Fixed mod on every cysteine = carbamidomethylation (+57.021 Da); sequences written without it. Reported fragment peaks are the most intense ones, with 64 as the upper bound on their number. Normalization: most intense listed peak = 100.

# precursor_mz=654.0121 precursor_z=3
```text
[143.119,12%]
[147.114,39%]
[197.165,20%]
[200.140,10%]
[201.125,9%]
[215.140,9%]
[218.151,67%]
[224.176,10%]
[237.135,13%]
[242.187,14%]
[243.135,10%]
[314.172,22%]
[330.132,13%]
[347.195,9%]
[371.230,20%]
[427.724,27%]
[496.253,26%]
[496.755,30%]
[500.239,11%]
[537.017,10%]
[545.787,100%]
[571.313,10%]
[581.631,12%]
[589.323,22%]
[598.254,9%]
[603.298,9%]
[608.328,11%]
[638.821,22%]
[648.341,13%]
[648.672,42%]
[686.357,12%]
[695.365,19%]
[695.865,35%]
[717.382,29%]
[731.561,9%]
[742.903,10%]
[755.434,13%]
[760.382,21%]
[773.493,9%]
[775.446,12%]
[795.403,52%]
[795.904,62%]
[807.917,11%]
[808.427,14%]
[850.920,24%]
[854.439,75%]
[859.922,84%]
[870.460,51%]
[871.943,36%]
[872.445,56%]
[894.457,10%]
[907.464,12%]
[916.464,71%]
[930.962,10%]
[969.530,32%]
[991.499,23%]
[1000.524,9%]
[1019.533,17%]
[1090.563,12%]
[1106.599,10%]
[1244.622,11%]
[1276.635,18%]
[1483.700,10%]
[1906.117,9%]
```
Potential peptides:
- KLEAELADVHHQLEEAK 99%
Modified residues: none
Theoretical neutral mass: 1959.0062 Da
Mass error: +4.2 ppm
Bonds covered: 15 of 16
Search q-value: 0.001
Measured neutral mass: 1959.014 Da
Stretches of unproven order: A4-E5
Annotated peaks:
147.114 → y1
200.140 → y2-H2O
201.125 → y2-NH3
215.140 → internal-LE-CO
218.151 → y2
224.176 → b2-H2O
237.135 → internal-VH
242.187 → b2
243.135 → internal-LE
314.172 → internal-LEA
330.132 → internal-EAE
347.195 → y3
371.230 → b3
427.724 → y7(2+)
496.253 → y8(2+)
496.755 → y8(2+) isotope
500.239 → internal-QLEE
545.787 → y9(2+)
571.313 → b5
589.323 → y5
603.298 → y10(2+)
638.821 → y11(2+)
648.341 → precursor-NH3(3+)
686.357 → b12(2+)
695.365 → y12(2+)
717.382 → y6
742.903 → b13(2+)
755.434 → b7
795.403 → y14(2+)
795.904 → y14(2+) isotope
850.920 → y15-H2O(2+)
854.439 → y7
859.922 → y15(2+)
870.460 → b8
871.943 → b15(2+)
872.445 → b15(2+) isotope
907.464 → b16(2+)
916.464 → y16(2+)
969.530 → b9
991.499 → y8
1090.563 → y9
1106.599 → b10
1276.635 → y11

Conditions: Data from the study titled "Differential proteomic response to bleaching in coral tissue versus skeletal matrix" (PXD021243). Recorded for this sample: organism: Montipora capitata; material: skeletal matrix; treatment: non-bleached. The proteins had been digested by trypsin. These are HCD spectra acquired on Q Exactive.